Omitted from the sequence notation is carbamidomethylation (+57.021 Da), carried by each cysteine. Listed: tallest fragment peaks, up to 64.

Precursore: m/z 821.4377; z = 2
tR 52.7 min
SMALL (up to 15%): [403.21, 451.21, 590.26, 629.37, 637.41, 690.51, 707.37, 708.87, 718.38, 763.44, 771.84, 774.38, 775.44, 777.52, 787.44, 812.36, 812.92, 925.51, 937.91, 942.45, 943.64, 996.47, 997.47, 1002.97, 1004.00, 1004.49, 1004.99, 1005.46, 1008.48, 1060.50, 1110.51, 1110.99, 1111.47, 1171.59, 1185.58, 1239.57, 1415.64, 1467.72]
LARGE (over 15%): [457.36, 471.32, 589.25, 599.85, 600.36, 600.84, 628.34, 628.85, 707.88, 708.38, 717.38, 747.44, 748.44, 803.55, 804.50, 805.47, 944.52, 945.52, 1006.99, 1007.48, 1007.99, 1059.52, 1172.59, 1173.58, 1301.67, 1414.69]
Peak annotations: 589.25 [y5] | 1059.52 [y9] | 707.88 [y12(2+)] | 717.38 [y6] | 1172.59 [y10] | 944.52 [y8] | 1414.69 [y12] | 1173.58 [y10 M+1] | 1301.67 [y11] | 1060.50 [y9 M+1] | 403.21 [y3] | 590.26 [y5 M+1] | 1467.72 [b13] | 718.38 [y6 M+1] | 925.51 [b8] | 771.84 [y13(2+)] | 1415.64 [y12 M+1] | 812.36 [parent-H2O(2+)] | 1239.57 [b11] | 1110.51 [b10]
Possible identities:
* VQLELN(+0.98)QVKGEIDR (possible, 50%)
* VQLELNQ(+0.98)VKGEIDR (possible, 45%)
Measured neutral mass: 1640.861 Da

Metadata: Recorded for this sample: organism: Oryzias latipes; material: whole body. Proteins were subjected to digestion with trypsin. Low-resolution MS/MS; allow 0.5 m/z on fragment masses.